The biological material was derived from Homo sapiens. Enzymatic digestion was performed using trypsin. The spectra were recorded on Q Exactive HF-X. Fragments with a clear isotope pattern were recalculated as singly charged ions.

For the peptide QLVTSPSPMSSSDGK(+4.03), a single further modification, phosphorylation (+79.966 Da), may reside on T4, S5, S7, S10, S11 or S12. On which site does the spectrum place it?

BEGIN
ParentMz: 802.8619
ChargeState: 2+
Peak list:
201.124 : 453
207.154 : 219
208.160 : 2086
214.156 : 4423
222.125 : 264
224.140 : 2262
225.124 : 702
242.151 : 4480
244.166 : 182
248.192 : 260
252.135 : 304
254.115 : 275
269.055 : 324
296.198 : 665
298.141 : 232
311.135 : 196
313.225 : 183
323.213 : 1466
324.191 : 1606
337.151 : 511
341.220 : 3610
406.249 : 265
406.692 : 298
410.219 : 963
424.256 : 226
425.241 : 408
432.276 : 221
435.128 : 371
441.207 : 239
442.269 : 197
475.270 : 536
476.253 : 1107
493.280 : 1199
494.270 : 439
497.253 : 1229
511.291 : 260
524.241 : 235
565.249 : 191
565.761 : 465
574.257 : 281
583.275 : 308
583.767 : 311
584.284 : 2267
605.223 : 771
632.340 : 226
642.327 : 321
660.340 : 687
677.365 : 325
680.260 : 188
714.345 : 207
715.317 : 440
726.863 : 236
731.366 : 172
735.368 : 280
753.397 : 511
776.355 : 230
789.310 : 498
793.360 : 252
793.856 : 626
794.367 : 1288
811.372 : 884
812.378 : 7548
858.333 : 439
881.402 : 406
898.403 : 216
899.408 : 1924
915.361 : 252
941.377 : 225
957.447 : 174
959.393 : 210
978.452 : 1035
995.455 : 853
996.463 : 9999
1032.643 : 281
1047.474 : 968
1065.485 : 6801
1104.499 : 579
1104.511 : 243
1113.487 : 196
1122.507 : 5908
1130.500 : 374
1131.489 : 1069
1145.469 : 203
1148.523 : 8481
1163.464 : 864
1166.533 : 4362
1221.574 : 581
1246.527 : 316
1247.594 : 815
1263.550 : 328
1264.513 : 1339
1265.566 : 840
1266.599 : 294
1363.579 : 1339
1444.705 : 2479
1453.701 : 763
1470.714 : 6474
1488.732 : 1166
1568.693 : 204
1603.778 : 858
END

The modified residue is S5: QLVTS(+79.97)PSPMSSSDGK(+4.03). On the basis of b4 at 442.269 and y11 at 1163.464, the site that fits is S5, not T4. Placement on S5 fits y9 at 899.408 and y10 at 996.463; placement on S7 does not. S5 fits y6 at 584.284, y8 at 812.378 and y10 at 996.463; the alternative, S10, fails to.

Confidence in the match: 99%
Fragment annotation:
201.124 → internal VT
208.160 → y2
214.156 → a2
224.140 → b2-H2O
225.124 → b2-NH3
242.151 → b2
269.055 → internal TS(+79.97)
313.225 → a3
324.191 → b3-NH3
341.220 → b3
406.692 → y8^2
410.219 → y4
424.256 → b4-H2O
425.241 → b4-NH3
441.207 → y9-H2O^2
442.269 → b4
497.253 → y5
511.291 → b5-H3PO4
583.767 → y12-H3PO4^2
584.284 → y6
605.223 → internal PMSSSD
793.856 → precursor-H2O^2
794.367 → y8-H2O
812.378 → y8
881.402 → y9-H2O
899.408 → y9
978.452 → y10-H2O
996.463 → y10
1065.485 → y11-H3PO4
1163.464 → y11
1166.533 → y12-H3PO4
1264.513 → y12
1363.579 → y13